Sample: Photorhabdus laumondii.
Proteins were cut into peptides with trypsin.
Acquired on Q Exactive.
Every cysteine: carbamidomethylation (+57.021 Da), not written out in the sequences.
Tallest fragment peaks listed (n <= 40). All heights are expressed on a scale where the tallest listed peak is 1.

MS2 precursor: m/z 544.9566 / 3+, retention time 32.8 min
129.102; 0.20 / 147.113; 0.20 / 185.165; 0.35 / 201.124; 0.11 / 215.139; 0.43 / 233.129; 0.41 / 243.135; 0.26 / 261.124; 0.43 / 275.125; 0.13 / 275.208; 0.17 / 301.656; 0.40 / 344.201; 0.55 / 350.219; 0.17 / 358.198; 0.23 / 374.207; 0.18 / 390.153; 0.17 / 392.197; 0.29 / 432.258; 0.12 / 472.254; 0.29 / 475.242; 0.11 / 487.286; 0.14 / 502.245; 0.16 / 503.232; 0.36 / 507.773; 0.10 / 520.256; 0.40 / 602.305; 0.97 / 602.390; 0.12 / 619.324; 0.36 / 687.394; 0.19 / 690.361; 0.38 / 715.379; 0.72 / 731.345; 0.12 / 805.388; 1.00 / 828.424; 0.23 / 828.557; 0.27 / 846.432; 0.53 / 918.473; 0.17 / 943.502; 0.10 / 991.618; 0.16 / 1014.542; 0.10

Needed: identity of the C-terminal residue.
That is lysine (K).

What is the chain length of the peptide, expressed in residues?
A total of 14 residues.

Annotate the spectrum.
mz,ion
147.113,y1
392.197,y3
520.256,y4
619.324,y5
690.361,y6
805.388,y7
918.473,y8
350.219,b3
602.305,b5
301.656,b5 2+
358.198,b6 2+
943.502,b8
472.254,b8 2+
1014.542,b9
507.773,b9 2+
129.102,y1-H2O
261.124,y2-NH3
502.245,y4-H2O
503.232,y4-NH3
185.165,a2
275.125,HH internal
390.153,HHD internal

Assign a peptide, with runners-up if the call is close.
  LVHHDIIDAVQNMK, near certain

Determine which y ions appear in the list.
y1, y3, y4, y5, y6, y7 and y8.

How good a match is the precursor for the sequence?
Compared with the calculated m/z (544.9557), the error amounts to +1.6 ppm.

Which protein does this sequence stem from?
ATP-dependent 6-phosphofructokinase (pfkA, A0A6L9JKD9), residues 295 to 308.

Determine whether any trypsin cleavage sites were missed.
Count: 0.